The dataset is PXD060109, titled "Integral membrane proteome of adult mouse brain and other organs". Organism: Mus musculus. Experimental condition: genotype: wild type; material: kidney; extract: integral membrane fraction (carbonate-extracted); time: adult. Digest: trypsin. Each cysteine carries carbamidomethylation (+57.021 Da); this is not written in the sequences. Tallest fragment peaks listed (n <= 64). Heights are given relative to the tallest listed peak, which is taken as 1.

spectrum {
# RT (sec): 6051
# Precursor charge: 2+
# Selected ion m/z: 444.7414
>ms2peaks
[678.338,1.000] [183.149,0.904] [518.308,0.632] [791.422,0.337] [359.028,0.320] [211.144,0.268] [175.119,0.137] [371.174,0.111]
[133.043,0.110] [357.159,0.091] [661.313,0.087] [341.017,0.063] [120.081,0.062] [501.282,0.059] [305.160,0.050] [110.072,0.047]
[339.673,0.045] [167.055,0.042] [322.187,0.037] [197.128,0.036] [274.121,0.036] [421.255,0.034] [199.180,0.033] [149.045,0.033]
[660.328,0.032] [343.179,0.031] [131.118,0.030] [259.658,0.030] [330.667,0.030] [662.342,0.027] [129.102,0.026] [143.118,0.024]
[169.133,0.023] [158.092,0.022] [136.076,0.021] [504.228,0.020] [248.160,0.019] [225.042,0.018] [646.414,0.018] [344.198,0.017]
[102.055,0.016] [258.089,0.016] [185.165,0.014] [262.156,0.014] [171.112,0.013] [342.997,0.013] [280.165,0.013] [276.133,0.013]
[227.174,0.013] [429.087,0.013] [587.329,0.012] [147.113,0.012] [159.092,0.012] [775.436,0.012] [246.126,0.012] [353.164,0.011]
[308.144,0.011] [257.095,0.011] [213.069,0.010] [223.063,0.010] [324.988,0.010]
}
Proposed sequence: LPCVPFR (confidence 0.45); else LPCPVFR (confidence 0.40); else PLCVPFR (confidence 0.10)
These differ by one swap of neighbours.
Peak labels under the best match: imm. F 120.081; imm. C(cam) 133.043; y1-NH3 158.092; internal-VP-CO 169.133; y1 175.119; a2 183.149; internal-VP 197.128; b2 211.144; internal-PC 258.089; y4²⁺ 259.658; y2-NH3 305.160; y2 322.187; y5²⁺ 339.673; a3 343.179; internal-VPF 344.198; b3-H2O 353.164; internal-PCV 357.159; b3 371.174; y4-NH3 501.282; internal-CVPF 504.228; y4 518.308; y5-NH3 661.313; y5 678.338